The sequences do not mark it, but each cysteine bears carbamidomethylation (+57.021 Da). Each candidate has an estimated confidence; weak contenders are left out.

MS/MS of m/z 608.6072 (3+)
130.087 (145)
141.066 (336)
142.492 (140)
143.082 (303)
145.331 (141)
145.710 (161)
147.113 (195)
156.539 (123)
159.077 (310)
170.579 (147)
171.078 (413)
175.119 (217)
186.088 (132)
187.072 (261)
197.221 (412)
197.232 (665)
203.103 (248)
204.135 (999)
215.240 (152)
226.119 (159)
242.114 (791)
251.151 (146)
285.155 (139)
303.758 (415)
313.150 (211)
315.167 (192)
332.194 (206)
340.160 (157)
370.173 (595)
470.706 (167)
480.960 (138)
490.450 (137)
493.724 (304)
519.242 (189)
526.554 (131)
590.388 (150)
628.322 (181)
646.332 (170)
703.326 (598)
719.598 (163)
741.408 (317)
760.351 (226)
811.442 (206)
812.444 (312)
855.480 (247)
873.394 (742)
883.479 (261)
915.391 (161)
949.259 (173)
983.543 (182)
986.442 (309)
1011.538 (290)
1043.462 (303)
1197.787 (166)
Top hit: GEP[+15.9949]GAAGPQGP[+15.9949]P[+15.9949]GPSGEEGK - doubtful
Measured neutral mass: 1822.800 Da
Peak assignments:
- 130.087: y1-NH3+
- 147.113: y1+
- 159.077: a2+
- 187.072: b2+
- 204.135: y2+
- 226.119: int. AGP
- 242.114: int. P[+15.9949]GA
- 313.150: int. P[+15.9949]GAA
- 315.167: y3-H2O+
- 340.160: int. GPQG
- 370.173: int. P[+15.9949]GAAG
- 493.724: y10++
- 519.242: y5+
- 703.326: y7+
- 760.351: y8+
- 873.394: y9+
- 986.442: y10+
- 1043.462: y11+

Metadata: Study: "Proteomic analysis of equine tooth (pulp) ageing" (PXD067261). The sample comes from Equus caballus. The sample: material: dental pulp of cheek tooth; extract: guanidine hydrochloride extract. Protease: trypsin. Source instrument: Q Exactive HF.